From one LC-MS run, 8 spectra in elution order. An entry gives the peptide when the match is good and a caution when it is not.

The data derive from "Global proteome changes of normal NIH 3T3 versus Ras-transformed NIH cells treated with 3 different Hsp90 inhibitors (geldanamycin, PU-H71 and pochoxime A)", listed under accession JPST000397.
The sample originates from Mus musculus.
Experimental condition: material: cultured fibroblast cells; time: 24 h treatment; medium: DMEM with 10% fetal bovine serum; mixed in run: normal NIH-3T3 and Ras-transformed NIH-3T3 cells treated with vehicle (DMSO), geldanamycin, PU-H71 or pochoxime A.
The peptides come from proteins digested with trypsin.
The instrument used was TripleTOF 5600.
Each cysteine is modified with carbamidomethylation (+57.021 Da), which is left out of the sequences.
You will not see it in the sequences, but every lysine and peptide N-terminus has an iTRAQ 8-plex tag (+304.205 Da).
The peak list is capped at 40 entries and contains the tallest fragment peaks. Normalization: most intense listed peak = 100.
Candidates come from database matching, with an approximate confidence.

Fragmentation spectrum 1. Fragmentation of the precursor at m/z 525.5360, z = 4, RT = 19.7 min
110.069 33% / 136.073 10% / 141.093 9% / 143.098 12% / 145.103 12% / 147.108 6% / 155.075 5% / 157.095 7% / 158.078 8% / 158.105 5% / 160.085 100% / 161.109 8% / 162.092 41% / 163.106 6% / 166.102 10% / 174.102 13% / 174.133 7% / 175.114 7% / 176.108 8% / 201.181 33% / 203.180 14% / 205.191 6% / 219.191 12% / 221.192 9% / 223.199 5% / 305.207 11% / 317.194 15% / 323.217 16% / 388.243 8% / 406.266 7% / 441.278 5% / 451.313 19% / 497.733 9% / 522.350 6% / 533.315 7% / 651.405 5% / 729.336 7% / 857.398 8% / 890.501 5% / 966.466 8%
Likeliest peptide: DGHDQHVLELEAK (0.99)
Formula: C77[13C]14H147N25[15N]2O29; Backbone bonds with an ion: 6 of 12
Peak assignments:
110.069	imm. H
317.194	y3-H2O++
451.313	y1
497.733	b6++
522.350	y2
651.405	y3
729.336	b4
857.398	b5

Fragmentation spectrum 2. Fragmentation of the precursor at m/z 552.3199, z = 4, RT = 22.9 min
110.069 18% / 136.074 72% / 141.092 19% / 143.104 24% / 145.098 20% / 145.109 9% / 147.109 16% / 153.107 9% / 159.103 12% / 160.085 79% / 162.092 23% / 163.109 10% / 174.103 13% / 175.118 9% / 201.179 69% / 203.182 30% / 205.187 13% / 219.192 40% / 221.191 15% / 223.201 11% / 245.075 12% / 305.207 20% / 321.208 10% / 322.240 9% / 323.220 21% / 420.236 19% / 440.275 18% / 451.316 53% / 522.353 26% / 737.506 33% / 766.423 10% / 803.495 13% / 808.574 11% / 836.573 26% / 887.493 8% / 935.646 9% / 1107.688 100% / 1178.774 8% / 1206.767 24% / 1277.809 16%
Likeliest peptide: KVVGDVAYDEAK (0.99)
Formula: C78[13C]21H164N23[15N]3O29; Backbone bonds with an ion: 9 of 11
Peak assignments:
136.074	imm. Y
451.316	y1
522.353	y2
737.506	b1
766.423	y4
808.574	a2
836.573	b2
935.646	b3
1107.688	b5
1178.774	a6
1206.767	b6
1277.809	b7

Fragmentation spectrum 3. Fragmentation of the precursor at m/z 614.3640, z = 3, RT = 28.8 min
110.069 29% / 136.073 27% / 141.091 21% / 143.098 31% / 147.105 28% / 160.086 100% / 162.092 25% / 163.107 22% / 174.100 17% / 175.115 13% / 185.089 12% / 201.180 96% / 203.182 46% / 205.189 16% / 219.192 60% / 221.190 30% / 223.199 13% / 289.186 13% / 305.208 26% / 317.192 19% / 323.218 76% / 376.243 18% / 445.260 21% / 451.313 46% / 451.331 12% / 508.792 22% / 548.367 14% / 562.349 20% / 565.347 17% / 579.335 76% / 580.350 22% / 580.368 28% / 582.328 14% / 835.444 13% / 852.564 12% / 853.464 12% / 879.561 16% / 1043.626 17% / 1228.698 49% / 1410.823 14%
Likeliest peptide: RQGLEQFINK (0.70)
Peak assignments:
451.313	y1
508.792	b6++
582.328	b7++

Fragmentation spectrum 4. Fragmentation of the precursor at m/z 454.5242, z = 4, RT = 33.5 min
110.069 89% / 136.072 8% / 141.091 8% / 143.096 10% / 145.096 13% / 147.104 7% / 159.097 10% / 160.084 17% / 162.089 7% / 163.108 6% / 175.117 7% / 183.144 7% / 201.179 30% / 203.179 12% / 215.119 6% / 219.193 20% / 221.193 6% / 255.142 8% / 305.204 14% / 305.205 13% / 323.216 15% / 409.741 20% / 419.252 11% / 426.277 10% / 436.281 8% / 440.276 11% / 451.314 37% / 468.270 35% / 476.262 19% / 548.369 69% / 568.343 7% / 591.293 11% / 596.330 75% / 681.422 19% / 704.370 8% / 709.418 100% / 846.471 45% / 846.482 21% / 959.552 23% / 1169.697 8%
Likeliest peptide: NKFLIDGFPR (0.90)
Formula: C71[13C]14H135N21[15N]2O20; Backbone bonds with an ion: 6 of 9
Peak assignments:
175.117	y1
255.142	y2-NH3
419.252	b1
426.277	b2++
476.262	y4
591.293	y5
704.370	y6

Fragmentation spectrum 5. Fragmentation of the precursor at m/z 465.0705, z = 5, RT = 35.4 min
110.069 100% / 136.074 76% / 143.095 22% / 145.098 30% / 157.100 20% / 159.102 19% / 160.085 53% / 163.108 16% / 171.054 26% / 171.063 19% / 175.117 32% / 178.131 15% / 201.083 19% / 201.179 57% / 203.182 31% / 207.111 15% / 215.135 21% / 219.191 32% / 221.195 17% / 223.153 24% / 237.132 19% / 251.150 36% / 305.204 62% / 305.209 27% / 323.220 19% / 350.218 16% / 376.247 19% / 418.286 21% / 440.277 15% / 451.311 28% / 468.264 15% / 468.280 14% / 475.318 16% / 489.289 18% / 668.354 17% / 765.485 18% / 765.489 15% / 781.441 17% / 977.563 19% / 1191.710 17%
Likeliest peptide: YAEIVHLTLPDGTKR (0.99)
Formula: C91[13C]14H173N27[15N]2O29; Backbone bonds with an ion: 7 of 14
Peak assignments:
110.069	imm. H
136.074	imm. Y
175.117	y1
350.218	internal IVH
440.277	a1
468.280	b1
489.289	y6++
668.354	b3
765.489	y4
781.441	b4
977.563	y6
1191.710	y8

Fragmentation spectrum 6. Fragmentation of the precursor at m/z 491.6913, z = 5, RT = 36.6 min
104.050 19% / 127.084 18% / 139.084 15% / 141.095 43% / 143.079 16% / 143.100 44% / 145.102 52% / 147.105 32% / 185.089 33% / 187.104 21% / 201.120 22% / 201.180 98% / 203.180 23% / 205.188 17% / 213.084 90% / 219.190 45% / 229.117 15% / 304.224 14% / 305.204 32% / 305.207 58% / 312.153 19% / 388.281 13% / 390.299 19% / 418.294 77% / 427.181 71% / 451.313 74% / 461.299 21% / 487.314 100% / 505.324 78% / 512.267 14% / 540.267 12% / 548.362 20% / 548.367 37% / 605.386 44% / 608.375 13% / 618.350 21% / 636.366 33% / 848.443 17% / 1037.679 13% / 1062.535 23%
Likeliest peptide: ISMPDVDLELKGPK (0.99)
Formula: C89[13C]21H188N25[15N]3O31S; Backbone bonds with an ion: 9 of 13
Peak assignments:
104.050	imm. M
305.207	intact tag
312.153	internal PDV
390.299	a1
418.294	b1
427.181	internal PDVD
451.313	y1
487.314	b2-H2O
505.324	b2
548.367	y2
605.386	y3
608.375	a3
618.350	b3-H2O
636.366	b3
848.443	b5
1037.679	y4
1062.535	b7

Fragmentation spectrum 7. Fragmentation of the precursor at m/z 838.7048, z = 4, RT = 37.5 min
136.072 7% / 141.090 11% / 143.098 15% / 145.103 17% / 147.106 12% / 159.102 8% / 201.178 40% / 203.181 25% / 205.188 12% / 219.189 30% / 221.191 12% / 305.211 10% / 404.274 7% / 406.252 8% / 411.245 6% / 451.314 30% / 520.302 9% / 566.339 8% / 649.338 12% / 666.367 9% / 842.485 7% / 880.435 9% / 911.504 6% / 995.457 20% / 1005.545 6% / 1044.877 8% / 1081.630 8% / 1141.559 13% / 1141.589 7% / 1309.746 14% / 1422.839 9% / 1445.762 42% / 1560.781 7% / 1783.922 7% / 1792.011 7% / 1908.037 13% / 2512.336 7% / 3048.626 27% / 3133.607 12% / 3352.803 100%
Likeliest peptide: TNEKVELQELNDRFANYIDK (0.90)
Formula: C127[13C]21H239N38[15N]3O46; Backbone bonds with an ion: 10 of 19
Peak assignments:
136.072	imm. Y
305.211	intact tag
406.252	b1
451.314	y1
520.302	b2
566.339	y2
649.338	b3
842.485	y4
1081.630	b4
1309.746	b6
1422.839	b7
1445.762	y9
1783.922	y12-H2O

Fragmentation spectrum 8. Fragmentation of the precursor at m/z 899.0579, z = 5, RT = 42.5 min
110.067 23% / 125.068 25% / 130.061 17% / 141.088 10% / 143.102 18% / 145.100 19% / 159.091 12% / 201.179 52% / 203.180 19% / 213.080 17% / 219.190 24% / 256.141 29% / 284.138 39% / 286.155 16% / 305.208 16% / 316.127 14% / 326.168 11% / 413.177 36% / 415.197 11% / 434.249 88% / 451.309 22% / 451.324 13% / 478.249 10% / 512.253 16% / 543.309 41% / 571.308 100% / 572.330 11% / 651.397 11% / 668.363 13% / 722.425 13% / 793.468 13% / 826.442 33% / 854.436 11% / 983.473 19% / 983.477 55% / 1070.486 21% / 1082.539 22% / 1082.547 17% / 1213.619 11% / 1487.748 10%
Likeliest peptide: EHPWEVMPDLYFYRDPEEIEKEEQAAAEK (0.90)
Formula: C182[13C]21H304N47[15N]3O62S; Backbone bonds with an ion: 11 of 28
Peak assignments:
159.091	imm. W
256.141	internal PW-CO
284.138	internal PW
286.155	b2++
305.208	intact tag
316.127	internal WE
326.168	internal PDL
413.177	internal PWE
434.249	b1
451.324	y1
543.309	a2
571.308	b2
651.397	y3
668.363	b3
722.425	y4
793.468	y5
826.442	a4
854.436	b4
983.477	b5
1082.547	b6
1213.619	b7